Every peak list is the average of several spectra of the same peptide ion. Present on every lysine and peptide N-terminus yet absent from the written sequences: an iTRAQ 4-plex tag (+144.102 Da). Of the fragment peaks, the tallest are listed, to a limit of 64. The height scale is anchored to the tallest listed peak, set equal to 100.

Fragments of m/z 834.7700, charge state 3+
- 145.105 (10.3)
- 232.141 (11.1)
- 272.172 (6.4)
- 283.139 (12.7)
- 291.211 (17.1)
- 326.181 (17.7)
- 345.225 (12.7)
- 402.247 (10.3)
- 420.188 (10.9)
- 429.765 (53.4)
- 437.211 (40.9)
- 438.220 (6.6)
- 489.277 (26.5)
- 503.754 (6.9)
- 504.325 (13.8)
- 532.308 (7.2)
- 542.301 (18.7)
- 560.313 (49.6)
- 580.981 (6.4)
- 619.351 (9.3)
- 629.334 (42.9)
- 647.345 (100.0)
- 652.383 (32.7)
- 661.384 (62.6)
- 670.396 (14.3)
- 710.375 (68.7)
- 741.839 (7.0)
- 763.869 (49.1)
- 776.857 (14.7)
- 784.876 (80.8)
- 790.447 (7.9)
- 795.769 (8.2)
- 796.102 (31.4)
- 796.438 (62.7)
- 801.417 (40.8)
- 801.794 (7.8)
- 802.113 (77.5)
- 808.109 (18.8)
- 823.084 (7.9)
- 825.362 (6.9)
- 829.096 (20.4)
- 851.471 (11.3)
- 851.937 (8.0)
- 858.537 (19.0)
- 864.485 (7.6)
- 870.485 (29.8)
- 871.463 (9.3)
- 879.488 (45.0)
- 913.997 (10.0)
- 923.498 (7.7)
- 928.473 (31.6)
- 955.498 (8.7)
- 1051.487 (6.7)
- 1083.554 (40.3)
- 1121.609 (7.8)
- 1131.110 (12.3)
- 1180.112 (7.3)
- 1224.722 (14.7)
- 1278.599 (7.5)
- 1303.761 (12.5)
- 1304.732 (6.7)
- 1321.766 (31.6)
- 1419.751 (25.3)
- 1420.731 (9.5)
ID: SIGSASPGPGQPPLSS(ph)PTRGGVK, 80% / SIGSASPGPGQPPLS(ph)SPTRGGVK, 15%
Protein: Palmitoyltransferase ZDHHC5 (Zdhhc5, Q8VDZ4) | Taxon: Mus musculus
Identified fragments (first sequence):
- 145.105 (10.3) ?
- 232.141 (11.1) b1
- 272.172 (6.4) ?
- 283.139 (12.7) internal PGQ
- 291.211 (17.1) y1
- 326.181 (17.7) ?
- 345.225 (12.7) b2
- 402.247 (10.3) b3
- 420.188 (10.9) ?
- 429.765 (53.4) y7^2
- 437.211 (40.9) internal PGPGQ
- 438.220 (6.6) internal PGPGQ 13C
- 489.277 (26.5) b4
- 503.754 (6.9) ?
- 504.325 (13.8) y4
- 532.308 (7.2) ?
- 542.301 (18.7) b5-H2O
- 560.313 (49.6) b5
- 580.981 (6.4) ?
- 619.351 (9.3) a6
- 629.334 (42.9) b6-H2O
- 647.345 (100.0) b6
- 652.383 (32.7) ?
- 661.384 (62.6) y12-H3PO4^2
- 670.396 (14.3) ?
- 710.375 (68.7) y12^2
- 741.839 (7.0) ?
- 763.869 (49.1) ?
- 776.857 (14.7) ?
- 784.876 (80.8) ?
- 790.447 (7.9) ?
- 795.769 (8.2) ?
- 796.102 (31.4) ?
- 796.438 (62.7) ?
- 801.417 (40.8) b8
- 801.794 (7.8) ?
- 802.113 (77.5) p-H3PO4^3
- 808.109 (18.8) ?
- 823.084 (7.9) ?
- 825.362 (6.9) ?
- 829.096 (20.4) p-NH3^3
- 851.471 (11.3) ?
- 851.937 (8.0) ?
- 858.537 (19.0) y7
- 864.485 (7.6) ?
- 870.485 (29.8) ?
- 871.463 (9.3) ?
- 879.488 (45.0) y17-H3PO4^2
- 913.997 (10.0) ?
- 923.498 (7.7) ?
- 928.473 (31.6) y17^2
- 955.498 (8.7) b10
- 1051.487 (6.7) ?
- 1083.554 (40.3) b11
- 1121.609 (7.8) ?
- 1131.110 (12.3) ?
- 1180.112 (7.3) ?
- 1224.722 (14.7) y11-H3PO4
- 1278.599 (7.5) ?
- 1303.761 (12.5) ?
- 1304.732 (6.7) ?
- 1321.766 (31.6) y12-H3PO4
- 1419.751 (25.3) y12
- 1420.731 (9.5) y12 13C

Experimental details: Material from Mus musculus was analysed. Acquired with HCD fragmentation.